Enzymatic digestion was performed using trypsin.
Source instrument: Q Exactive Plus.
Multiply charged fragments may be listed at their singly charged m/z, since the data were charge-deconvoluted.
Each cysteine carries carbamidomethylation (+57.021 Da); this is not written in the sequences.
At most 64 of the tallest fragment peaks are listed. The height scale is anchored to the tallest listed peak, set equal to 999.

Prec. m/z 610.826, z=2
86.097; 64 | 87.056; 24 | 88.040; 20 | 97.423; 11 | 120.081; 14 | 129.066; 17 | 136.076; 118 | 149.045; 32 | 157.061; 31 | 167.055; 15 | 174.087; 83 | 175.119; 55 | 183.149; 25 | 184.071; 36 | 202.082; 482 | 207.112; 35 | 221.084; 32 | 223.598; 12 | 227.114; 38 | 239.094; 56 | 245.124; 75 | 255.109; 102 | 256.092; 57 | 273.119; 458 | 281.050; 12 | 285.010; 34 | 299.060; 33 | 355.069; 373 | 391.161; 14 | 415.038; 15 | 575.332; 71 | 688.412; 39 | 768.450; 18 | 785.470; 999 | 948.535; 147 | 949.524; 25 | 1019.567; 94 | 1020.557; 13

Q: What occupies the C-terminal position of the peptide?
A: R = arginine.

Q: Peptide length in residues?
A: 11 amino acid residues.

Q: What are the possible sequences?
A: NSAYPLGMVLR
Certainty: 99%

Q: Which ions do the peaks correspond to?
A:
86.097	L/I immonium
87.056	a1+
136.076	Y immonium
174.087	a2+
175.119	y1+
184.071	b2-H2O+
202.082	b2+
245.124	a3+
255.109	b3-H2O+
256.092	b3-NH3+
273.119	b3+
575.332	y5+
688.412	y6+
768.450	y7-NH3+
785.470	y7+
948.535	y8+
1019.567	y9+

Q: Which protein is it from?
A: Small ribosomal subunit protein eS4 (rps4e, A0A060HNA0), residues 40 to 50.

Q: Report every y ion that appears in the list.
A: y1, y5, y6, y7, y8 and y9.

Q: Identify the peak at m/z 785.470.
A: Ion y7+ is the peak at m/z 785.470: the last 7 residues (PLGMVLR), charge 1+.

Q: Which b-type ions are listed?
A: b2 and b3.